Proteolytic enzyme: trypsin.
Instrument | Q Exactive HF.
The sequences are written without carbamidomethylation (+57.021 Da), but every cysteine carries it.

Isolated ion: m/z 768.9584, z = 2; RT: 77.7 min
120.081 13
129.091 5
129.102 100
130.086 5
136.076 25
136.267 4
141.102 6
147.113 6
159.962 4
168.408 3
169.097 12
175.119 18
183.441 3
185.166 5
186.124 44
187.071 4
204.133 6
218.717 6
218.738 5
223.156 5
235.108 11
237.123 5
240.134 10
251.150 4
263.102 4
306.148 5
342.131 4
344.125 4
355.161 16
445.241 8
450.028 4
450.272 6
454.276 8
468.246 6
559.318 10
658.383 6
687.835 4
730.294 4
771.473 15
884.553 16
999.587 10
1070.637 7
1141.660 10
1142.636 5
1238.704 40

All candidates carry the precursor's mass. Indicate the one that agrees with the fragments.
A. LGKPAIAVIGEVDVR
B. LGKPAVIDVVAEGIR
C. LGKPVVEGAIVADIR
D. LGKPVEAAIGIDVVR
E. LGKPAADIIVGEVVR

The answer is LGKPAADIIVGEVVR, option E.

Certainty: high, 99%
Peak annotations: [(175.119, "y1+"), (240.134, "int. PAA"), (355.161, "int. PAAD"), (450.272, "b5-NH3+"), (468.246, "int. PAADI"), (559.318, "y5+"), (658.383, "y6+"), (771.473, "y7+"), (884.553, "y8+"), (999.587, "y9+"), (1070.637, "y10+"), (1141.660, "y11+"), (1238.704, "y12+")]